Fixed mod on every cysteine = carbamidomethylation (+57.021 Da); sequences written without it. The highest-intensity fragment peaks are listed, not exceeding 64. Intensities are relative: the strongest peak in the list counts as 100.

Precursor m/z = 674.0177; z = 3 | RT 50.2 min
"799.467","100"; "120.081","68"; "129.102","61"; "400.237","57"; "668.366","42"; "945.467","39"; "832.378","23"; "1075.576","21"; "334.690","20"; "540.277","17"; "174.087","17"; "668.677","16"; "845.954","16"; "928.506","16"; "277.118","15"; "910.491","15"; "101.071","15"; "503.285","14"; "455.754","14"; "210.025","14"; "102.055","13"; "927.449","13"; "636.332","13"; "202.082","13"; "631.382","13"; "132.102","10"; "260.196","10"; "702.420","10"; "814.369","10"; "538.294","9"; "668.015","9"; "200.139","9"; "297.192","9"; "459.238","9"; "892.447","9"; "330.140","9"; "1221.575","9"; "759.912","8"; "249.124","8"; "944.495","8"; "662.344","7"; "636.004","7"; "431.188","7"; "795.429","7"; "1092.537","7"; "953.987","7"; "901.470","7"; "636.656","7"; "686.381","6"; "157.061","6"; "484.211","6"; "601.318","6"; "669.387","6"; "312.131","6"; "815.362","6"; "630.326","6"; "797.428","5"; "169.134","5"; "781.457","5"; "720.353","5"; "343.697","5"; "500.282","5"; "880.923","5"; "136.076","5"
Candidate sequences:
1. NSQTAKDSIFEPAKGGEKL (0.99)
Chemical formula: C87H142N24O31; Precursor error: +2.0 ppm; Intensity explained: 73%; Backbone bonds with an ion: 15 of 18; Protein match: Double-stranded RNA-specific adenosine deaminase (ADAR, P55265); Organism: Homo sapiens; Precursor neutral mass: 2019.031 Da
Fragment ions: {"132.102": "y1", "260.196": "y2", "503.285": "y5", "631.382": "y6", "702.420": "y7", "799.467": "y8", "400.237": "y8++", "928.506": "y9", "1075.576": "y10", "538.294": "y10++", "759.912": "y14++", "795.429": "y15++", "845.954": "y16++", "636.004": "y18+++", "202.082": "b2", "330.140": "b3", "431.188": "b4", "630.326": "b6", "832.378": "b8", "945.467": "b9", "1092.537": "b10", "1221.575": "b11", "880.923": "b17++", "781.457": "y8-H2O", "910.491": "y9-H2O", "455.754": "y9-H2O++", "901.470": "y17-NH3++", "944.495": "y18-H2O++", "312.131": "b3-H2O", "484.211": "b5-H2O", "814.369": "b8-H2O", "815.362": "b8-NH3", "927.449": "b9-H2O", "174.087": "a2", "668.015": "parent-H2O+++", "200.139": "AK internal", "249.124": "FE-CO internal", "277.118": "FE internal", "297.192": "PAK internal", "540.277": "PAKGGE internal", "101.071": "immonium Q", "102.055": "immonium E", "120.081": "immonium F"}

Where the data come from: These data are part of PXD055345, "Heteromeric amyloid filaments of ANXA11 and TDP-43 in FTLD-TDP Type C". Source organism: Homo sapiens. Sample details: material: prefrontal cortex, sarkosyl-insoluble filament extract; clinical group: FTLD-TDP type C; extract: sarkosyl-insoluble, chymotrypsin digest; fraction: 2. Cleaved with chymotrypsin. Mass spectrometer: Q Exactive Plus. Fragmentation method: HCD.